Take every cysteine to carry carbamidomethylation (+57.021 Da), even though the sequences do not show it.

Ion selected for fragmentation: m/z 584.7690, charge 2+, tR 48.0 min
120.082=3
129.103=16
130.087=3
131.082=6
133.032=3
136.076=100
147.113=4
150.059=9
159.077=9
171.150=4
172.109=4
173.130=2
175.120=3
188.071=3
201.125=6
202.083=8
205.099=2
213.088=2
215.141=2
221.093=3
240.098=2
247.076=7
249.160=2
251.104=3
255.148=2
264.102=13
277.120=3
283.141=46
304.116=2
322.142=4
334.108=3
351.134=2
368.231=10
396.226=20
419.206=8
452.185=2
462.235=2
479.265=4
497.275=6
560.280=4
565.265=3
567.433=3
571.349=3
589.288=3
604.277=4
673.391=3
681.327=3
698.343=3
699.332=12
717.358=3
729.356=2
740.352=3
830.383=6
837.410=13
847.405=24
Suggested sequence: SAYPGQITSNM
Confidence: 99%
Modifications: none
Calculated monoisotopic mass: 1167.5230 Da
Precursor mass error: +0.4 ppm
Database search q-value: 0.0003
Protein match: Serine protease 1 (PRSS1, P00760)
Location: 173-183
Species: Bos taurus
Observed mass: 1167.523 Da
Specificity: one end was not made by the enzyme
Residues the ladder does not order: S1-A2, P4-Q6
Fragment matches: 131.08 -> a2, 136.08 -> imm Y, 150.06 -> y1, 159.08 -> b2, 202.08 -> internal SN, 215.14 -> internal IT, 247.08 -> y2-NH3, 264.10 -> y2, 283.14 -> internal PGQ, 322.14 -> b3, 334.11 -> y3-NH3, 351.13 -> y3, 396.23 -> internal PGQI, 452.19 -> y4, 497.28 -> internal PGQIT, 565.27 -> y5, 604.28 -> b6, 717.36 -> b7, 830.38 -> y8-NH3, 847.41 -> y8

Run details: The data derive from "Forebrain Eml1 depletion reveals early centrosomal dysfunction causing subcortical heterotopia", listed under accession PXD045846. In terms of species, the sample is from Mus musculus. Sample conditions: strain: Neuro2A; material: cells; genotype: BioID-EML1 T243A mutant; treatment: biotin; dose: 0.05 mM; extract: streptavidin pull-down of biotinylated proteins. Enzyme: trypsin. MS2 spectra: HCD, acquired on Q Exactive.